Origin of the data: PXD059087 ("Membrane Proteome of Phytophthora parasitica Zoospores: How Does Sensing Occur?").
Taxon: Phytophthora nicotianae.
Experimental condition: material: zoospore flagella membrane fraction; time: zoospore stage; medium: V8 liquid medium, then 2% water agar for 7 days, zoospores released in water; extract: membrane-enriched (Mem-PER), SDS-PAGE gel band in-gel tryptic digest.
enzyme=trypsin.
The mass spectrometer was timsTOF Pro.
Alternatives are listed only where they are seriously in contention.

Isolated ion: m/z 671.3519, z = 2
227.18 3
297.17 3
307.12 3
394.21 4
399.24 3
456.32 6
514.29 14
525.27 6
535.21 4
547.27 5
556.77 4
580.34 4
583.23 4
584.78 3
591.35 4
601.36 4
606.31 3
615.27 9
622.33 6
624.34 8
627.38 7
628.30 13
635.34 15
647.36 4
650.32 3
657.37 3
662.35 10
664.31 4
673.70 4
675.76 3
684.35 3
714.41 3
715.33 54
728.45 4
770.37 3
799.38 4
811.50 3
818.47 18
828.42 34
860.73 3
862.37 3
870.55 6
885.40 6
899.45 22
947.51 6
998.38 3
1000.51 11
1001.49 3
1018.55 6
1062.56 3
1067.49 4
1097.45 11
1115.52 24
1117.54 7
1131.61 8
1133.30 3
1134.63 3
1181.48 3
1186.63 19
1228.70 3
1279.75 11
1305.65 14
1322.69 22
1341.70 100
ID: LLDTALSGSSYSK 0.99
Modified residues: none
Theoretical neutral mass: 1340.6824 Da
Precursor mass error: +5.1 ppm
Explained intensity: 49%
Backbone bonds with an ion: 6 of 12
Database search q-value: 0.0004
Measured neutral mass: 1340.689 Da
Stretches of unproven order: G8-K13
Peak assignments: [(1341.70, "precursor"), (715.33, "y7"), (828.42, "y8"), (1115.52, "y11"), (899.45, "y9"), (514.29, "b5"), (628.30, "y6"), (1000.51, "y10"), (662.35, "precursor-18(2+)"), (627.38, "b6"), (714.41, "b7")]